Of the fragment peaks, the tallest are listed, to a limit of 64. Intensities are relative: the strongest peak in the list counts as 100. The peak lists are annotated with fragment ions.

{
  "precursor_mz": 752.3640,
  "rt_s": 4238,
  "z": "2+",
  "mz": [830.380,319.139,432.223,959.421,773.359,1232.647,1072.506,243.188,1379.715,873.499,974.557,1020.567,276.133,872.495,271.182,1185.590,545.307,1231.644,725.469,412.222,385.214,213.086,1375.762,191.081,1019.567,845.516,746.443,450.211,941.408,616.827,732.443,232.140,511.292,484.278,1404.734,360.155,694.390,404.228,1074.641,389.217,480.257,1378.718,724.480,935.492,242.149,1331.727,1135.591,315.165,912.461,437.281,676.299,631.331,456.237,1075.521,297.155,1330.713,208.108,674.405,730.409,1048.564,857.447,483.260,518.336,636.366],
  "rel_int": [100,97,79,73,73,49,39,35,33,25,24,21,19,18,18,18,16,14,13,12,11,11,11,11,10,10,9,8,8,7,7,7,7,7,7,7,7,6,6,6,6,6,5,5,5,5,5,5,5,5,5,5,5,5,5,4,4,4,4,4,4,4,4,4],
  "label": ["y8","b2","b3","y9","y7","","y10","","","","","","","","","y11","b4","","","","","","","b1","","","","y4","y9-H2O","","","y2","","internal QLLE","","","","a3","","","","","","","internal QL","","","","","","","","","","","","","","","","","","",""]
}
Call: [+43.0058]-FQLLEGPPESMGR [0.99]
Elemental formula: C65H102N18O21S
Cleavages seen: 8 of 12
From protein: Rab GDP dissociation inhibitor alpha (GDI1, P31150)
Residues: 56-68

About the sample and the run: The sample originates from Homo sapiens. BT-474 cell lysates digested; full proteome fractionated by hydrophilic strong anion exchange (24 fractions) and phosphopeptides enriched and fractionated (4 fractions); LC-MS/MS on a Q Exactive. Sample conditions: strain: BT-474; material: cultured breast cancer cells; extract: full proteome, hydrophilic strong anion exchange fractionation; fraction: 10. Peptides were produced with trypsin as the protease. Acquired with HCD fragmentation.